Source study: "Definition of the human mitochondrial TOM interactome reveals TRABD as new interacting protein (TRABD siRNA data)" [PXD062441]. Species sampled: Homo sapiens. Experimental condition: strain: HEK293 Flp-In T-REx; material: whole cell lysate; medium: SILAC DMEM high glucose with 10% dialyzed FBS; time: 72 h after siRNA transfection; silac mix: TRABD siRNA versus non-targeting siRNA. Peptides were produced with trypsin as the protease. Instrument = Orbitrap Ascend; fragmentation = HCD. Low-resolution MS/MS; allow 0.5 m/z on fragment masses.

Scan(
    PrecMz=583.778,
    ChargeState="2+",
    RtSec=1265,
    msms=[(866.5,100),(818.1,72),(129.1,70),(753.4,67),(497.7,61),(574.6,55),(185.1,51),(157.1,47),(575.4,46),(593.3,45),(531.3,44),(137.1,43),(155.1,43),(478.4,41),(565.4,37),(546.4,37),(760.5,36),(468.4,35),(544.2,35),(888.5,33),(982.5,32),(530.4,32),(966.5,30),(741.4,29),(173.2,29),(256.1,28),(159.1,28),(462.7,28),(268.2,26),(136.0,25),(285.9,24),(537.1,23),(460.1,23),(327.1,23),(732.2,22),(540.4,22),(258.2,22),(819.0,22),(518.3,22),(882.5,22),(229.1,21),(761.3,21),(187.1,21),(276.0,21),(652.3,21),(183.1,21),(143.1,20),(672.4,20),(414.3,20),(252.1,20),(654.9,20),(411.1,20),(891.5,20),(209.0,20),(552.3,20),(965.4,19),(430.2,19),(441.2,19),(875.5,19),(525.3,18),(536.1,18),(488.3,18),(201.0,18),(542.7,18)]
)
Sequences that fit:
1. [+57.0215]-DKLC[+57.0215]GPYEK: 0.85
2. other: 0.15
Modifications: carbamidomethylation on the N-terminus and carbamidomethylation on C4 | Calculated mass: 1165.5438 Da | Matched intensity: 20% | Backbone bonds with an ion: 5 of 8 | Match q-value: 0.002 | Source protein: Heat shock protein 105 kDa (HSPH1, Q92598) | Taxon: Homo sapiens | Neutral mass: 1165.541 Da | Residues whose order the peaks leave open: G5-Y7, E8-K9
Ion assignments: y5 at 593.3; y6 at 753.4; y7 at 866.5; b1 at 173.2; b3 at 414.3; b7 at 891.5; y2-H2O at 258.2; y4-H2O at 518.3; p-H2O++ at 574.6; immonium Y at 136.0